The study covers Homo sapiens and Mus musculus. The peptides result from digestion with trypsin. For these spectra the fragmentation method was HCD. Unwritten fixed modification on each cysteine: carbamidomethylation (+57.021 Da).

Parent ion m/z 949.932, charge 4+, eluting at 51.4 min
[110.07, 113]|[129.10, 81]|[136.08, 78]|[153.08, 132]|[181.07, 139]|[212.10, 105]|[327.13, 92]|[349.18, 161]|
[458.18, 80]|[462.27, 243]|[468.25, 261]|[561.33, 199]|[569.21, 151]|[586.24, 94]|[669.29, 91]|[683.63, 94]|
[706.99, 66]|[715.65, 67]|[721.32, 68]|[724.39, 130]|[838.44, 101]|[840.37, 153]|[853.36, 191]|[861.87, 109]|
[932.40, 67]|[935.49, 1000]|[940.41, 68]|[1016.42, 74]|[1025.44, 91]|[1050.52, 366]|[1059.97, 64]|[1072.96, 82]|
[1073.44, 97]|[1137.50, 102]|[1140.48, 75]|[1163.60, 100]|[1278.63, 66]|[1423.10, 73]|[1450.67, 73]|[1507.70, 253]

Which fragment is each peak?
Imm-H: 110.07
Imm-Y: 136.08
a1: 153.08
b1: 181.07
int. NP: 212.10
int. NPD: 327.13
y3: 349.18
b4: 458.18
y4: 462.27
y8++: 468.25
y5: 561.33
b5-NH3: 569.21
b5: 586.24
b18+++: 683.63
b19+++: 721.32
y6: 724.39
y7: 838.44
b23+++: 840.37
b15-NH3++: 853.36
b15++: 861.87
y8: 935.49
b18-NH3++: 1016.42
y9: 1050.52
b19-NH3++: 1072.96
y10: 1163.60
y11: 1278.63
b26-NH3++: 1423.10
y13: 1450.67
y14: 1507.70

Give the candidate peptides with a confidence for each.
- (carb)-HGGYQPSDEHKTDLNPDNLQGGDDLDPNYVLSSR: fairly confident, 90%

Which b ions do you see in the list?
b1, b4, b5, b15, b18, b19 and b23.